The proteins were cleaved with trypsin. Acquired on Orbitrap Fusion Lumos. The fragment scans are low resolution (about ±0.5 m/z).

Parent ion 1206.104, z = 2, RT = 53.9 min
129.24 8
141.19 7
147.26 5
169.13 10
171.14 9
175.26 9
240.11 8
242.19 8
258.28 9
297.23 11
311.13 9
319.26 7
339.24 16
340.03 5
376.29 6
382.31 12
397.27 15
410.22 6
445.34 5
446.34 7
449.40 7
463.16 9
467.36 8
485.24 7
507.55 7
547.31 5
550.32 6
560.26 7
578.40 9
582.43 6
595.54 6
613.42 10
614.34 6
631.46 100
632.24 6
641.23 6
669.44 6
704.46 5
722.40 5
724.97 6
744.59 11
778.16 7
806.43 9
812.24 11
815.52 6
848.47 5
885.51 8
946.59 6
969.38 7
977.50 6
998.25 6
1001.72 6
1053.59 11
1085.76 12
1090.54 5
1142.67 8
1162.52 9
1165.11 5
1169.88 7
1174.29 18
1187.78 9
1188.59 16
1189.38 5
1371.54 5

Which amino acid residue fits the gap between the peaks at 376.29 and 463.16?
Here the gap is 86.87, a match for serine (S) with its residue mass of 87.03.

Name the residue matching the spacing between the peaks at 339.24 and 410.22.
Gap 70.98: alanine (A), residue mass 71.04.

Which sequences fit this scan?
  IGAPAPAIDYHSQQM[Oxidation]ALPASTQK, almost certain

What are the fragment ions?
147.26 -> y1, 171.14 -> b2, 242.19 -> b3, 311.13 -> a4, 339.24 -> b4, 376.29 -> y3, 382.31 -> a5, 410.22 -> b5, 445.34 -> y4-H2O, 446.34 -> y4-NH3, 463.16 -> y4, 550.32 -> a7, 560.26 -> b7-H2O, 578.40 -> b7, 613.42 -> y6-H2O, 631.46 -> y6, 744.59 -> y7, 806.43 -> b9, 815.52 -> y8, 1001.72 -> y18 2+, 1085.76 -> y20 2+, 1090.54 -> y10

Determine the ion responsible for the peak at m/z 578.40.
m/z 578.40 is identified as b7, representing the first 7 residues (IGAPAPA), charge 1+.